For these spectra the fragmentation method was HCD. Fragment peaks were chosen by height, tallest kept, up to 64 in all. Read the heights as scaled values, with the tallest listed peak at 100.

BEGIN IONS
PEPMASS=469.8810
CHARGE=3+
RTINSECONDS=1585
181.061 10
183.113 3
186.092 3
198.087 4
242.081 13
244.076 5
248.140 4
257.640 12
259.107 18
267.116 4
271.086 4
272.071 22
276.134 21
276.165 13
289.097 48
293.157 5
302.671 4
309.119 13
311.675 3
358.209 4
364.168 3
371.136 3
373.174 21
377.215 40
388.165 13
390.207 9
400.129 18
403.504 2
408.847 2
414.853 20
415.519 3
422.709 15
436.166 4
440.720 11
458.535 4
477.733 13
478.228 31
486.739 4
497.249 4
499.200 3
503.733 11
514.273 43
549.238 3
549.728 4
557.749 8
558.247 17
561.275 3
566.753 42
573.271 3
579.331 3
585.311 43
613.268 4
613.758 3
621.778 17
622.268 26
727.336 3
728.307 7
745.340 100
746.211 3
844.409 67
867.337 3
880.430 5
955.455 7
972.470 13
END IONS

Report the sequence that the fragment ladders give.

Neutral mass 1406.621 Da (precursor m/z 469.8810, 3+).

y-ion ladder, read starting at the C-terminus, from H2O plus a proton (19.018):
y2 276.165: +257.147 = a gap consistent with E + K, or R + T
y3 377.215: +101.050 = T
y4 514.273: +137.058 = H
y5 585.311: +71.038 = A
y6 745.340: +160.029 = C(+57.02)
y7 844.409: +99.069 = V
y8 972.470: +128.061 = Q
From the last y ion to the intact peptide (MH+): 435.16 = an unresolved gap

The b ions, taken from the N-terminus, build up from a proton (1.007):
b2 276.134: +275.127 = a gap consistent with F + Q, or K + M(+15.99)
b3 436.166: +160.032 = C(+57.02)

The steps fix [gap 275.127]C(cam)QVC(cam)AHT[gap 257.147], where a mass stands for residues that they leave open.

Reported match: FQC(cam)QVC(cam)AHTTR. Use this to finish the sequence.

275.127 Da is FQ, whose residues add up to 275.127.
257.147 Da is TR, whose residues add up to 257.149.
Peptide mass: 1406.618 Da (calculated).

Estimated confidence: 99%
Peak annotations: y6 = 745.340, y7 = 844.409, int. QC(cam) = 289.097, y5 = 585.311, y4 = 514.273, y9^2+ = 566.753, y3 = 377.215, y8-17^2+ = 478.228, y10-17^2+ = 622.268, b2 = 276.134, y6^2+ = 373.174, b2-17 = 259.107, y10-18^2+ = 621.778, y7^2+ = 422.709, y8-18^2+ = 477.733, int. C(cam)QV = 388.165, y8 = 972.470, y2 = 276.165, y4^2+ = 257.640, y9-18^2+ = 557.749, y6-17 = 728.307, y5^2+ = 293.157, b3 = 436.166, y8^2+ = 486.739, a2 = 248.140, y4-17 = 497.249, y6-18 = 727.336, y6-18^2+ = 364.168